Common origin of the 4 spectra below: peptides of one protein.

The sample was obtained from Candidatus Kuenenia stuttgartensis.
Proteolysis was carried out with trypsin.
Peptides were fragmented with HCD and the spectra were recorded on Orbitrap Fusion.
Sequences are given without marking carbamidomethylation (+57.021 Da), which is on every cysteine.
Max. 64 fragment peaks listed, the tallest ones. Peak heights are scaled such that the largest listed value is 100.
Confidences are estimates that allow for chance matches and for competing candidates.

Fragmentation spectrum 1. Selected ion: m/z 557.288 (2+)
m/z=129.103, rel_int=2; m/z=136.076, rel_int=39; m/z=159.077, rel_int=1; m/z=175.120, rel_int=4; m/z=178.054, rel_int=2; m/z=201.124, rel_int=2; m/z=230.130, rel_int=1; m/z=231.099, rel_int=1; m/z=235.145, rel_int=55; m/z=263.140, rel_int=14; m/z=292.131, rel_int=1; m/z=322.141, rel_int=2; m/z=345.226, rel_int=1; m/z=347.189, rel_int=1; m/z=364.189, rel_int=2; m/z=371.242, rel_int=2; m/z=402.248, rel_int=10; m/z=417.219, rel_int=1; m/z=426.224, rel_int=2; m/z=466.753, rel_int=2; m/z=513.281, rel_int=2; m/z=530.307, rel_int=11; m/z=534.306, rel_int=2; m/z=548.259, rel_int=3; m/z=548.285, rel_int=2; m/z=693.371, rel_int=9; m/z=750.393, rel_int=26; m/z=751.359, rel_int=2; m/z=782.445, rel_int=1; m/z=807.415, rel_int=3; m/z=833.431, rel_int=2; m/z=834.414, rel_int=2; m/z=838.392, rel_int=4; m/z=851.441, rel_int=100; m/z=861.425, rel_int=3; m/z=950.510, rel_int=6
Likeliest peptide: YVTGYQGGLR
Confidence in the match: 0.99
Alternative assignments: nothing close
Identified fragments:
175.120  y1
345.226  y3
402.248  y4
530.307  y5
693.371  y6
347.189  y6^2
750.393  y7
851.441  y8
426.224  y8^2
950.510  y9
263.140  b2
364.189  b3
513.281  y5-17
833.431  y8-18
834.414  y8-17
417.219  y8-18^2
466.753  y9-18^2
235.145  a2
548.285  parent-18^2
159.077  internal TG
201.124  internal VT
292.131  internal YQ
322.141  internal TGY
136.076  imm. Y

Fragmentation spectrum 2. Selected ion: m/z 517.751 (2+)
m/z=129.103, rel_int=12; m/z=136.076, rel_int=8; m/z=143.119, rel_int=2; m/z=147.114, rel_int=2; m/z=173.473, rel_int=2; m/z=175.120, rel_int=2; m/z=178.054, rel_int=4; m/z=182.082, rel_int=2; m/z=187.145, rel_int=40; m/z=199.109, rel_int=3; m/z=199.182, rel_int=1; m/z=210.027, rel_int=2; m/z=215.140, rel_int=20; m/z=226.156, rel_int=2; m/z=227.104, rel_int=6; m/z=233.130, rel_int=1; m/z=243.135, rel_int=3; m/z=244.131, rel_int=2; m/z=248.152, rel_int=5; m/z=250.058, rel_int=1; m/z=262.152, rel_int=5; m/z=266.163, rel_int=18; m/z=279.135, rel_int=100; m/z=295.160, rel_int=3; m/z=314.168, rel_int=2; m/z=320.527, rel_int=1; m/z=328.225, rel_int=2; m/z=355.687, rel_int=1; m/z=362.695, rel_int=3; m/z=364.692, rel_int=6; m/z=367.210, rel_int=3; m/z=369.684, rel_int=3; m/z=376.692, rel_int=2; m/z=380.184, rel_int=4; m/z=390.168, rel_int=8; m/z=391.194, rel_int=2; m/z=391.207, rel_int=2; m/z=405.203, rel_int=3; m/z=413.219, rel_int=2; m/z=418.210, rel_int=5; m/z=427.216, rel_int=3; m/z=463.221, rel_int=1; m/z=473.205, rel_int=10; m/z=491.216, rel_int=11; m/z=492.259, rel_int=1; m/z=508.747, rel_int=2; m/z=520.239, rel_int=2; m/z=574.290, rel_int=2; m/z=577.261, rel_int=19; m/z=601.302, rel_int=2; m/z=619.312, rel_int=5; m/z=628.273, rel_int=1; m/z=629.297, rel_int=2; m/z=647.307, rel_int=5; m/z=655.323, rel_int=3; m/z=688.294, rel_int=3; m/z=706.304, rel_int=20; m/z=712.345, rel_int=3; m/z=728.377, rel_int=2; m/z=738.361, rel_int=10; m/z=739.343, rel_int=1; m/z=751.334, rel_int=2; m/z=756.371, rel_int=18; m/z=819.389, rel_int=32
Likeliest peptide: HKPEYTPY
Confidence in the match: 0.95
Alternative assignments: nothing close
Identified fragments:
182.082  y1
279.135  y2
380.184  y3
266.163  b2
492.259  b4
655.323  b5
756.371  b6
427.216  b7^2
751.334  y6-18
248.152  b2-18
738.361  b6-18
739.343  b6-17
369.684  b6-18^2
418.210  b7-18^2
728.377  a6
508.747  parent-18^2
199.109  internal TP
226.156  internal KP
227.104  internal PE
390.168  internal PEY
491.216  internal PEYT
136.076  imm. Y

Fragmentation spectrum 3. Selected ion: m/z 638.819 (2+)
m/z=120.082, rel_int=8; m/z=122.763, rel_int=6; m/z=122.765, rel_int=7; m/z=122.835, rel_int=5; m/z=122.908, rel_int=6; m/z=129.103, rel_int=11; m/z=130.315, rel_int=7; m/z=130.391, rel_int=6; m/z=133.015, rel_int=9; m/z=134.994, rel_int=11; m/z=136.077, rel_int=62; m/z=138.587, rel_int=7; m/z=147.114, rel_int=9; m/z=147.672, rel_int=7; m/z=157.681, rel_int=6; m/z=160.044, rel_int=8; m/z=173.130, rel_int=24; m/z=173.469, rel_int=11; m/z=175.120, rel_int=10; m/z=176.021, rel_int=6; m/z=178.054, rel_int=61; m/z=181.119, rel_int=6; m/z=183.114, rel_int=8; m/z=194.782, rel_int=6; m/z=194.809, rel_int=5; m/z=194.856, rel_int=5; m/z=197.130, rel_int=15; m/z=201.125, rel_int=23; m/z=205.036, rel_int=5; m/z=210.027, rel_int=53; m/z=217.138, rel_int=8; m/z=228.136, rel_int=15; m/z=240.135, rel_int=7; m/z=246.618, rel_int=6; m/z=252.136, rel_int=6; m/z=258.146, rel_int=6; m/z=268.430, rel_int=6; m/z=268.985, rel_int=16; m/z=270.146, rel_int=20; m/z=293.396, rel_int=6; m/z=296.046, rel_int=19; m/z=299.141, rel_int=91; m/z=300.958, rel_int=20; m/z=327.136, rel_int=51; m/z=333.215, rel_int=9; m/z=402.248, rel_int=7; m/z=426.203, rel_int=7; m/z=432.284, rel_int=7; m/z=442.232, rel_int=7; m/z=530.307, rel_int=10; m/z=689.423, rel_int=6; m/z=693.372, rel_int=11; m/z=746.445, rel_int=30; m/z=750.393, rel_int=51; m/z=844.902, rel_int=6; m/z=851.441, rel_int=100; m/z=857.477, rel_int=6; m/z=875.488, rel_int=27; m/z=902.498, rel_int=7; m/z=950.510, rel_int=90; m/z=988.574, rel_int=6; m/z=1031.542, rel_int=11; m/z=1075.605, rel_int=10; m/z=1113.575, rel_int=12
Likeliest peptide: YYVTGYQGGLR
Confidence in the match: 0.99
Alternative assignments: nothing close
Identified fragments:
175.120  y1
402.248  y4
530.307  y5
693.372  y6
750.393  y7
851.441  y8
950.510  y9
1113.575  y10
327.136  b2
426.203  b3
299.141  a2
173.130  internal VT-28
183.114  internal VT-18
201.125  internal VT
228.136  internal GGL
240.135  internal VTG-18
258.146  internal VTG
136.077  imm. Y

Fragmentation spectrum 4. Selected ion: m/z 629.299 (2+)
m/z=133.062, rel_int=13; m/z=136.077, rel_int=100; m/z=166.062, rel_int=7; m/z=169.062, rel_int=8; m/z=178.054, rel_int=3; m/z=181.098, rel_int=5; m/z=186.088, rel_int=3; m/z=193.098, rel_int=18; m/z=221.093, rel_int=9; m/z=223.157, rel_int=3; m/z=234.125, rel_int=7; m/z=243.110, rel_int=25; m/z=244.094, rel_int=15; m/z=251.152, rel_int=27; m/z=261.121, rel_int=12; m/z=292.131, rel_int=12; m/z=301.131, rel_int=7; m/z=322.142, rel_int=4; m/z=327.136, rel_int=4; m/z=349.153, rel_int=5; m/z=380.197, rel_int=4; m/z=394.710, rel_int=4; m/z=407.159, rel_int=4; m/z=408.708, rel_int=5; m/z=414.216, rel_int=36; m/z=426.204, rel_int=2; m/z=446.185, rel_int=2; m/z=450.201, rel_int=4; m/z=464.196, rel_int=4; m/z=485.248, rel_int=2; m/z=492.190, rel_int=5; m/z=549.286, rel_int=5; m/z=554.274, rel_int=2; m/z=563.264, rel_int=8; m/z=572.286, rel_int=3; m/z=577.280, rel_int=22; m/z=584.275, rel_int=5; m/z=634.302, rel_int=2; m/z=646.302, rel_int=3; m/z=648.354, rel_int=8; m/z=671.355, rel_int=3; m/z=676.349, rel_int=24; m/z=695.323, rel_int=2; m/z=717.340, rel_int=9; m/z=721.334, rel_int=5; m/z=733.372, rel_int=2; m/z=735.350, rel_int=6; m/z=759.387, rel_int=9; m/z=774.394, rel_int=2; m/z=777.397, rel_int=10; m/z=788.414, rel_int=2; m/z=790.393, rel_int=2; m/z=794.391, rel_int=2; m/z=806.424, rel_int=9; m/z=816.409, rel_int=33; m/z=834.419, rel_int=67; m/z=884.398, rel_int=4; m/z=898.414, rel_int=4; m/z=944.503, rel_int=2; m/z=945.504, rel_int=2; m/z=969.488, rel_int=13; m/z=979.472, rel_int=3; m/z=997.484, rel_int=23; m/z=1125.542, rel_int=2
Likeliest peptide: IHYYVTGYQGG
Confidence in the match: 0.99
Alternative assignments: nothing close
Identified fragments:
133.062  y2
261.121  y3
251.152  b2
414.216  b3
577.280  b4
676.349  b5
777.397  b6
834.419  b7
997.484  b8
1125.542  b9
243.110  y3-18
244.094  y3-17
407.159  y4-17
759.387  b6-18
380.197  b6-18^2
816.409  b7-18
408.708  b7-18^2
979.472  b8-18
554.274  b9-18^2
223.157  a2
549.286  a4
648.354  a5
806.424  a7
969.488  a8
186.088  internal QG
193.098  internal GY-28
221.093  internal GY
292.131  internal YQ
301.131  internal HY
322.142  internal TGY
327.136  internal YY
349.153  internal GYQ
426.204  internal YYV
450.201  internal TGYQ
464.196  internal HYY
563.264  internal HYYV
136.077  imm. Y

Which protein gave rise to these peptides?
Large ribosomal subunit protein uL13 (rplM, Q1Q7L6, Kuenenia stuttgartiensis).

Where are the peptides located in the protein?
HKPEYTPY (40-47), IHYYVTGYQGG (73-83), YYVTGYQGGLR (75-85), YVTGYQGGLR (76-85).

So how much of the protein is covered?
In residues: 21 of 144, or 15%.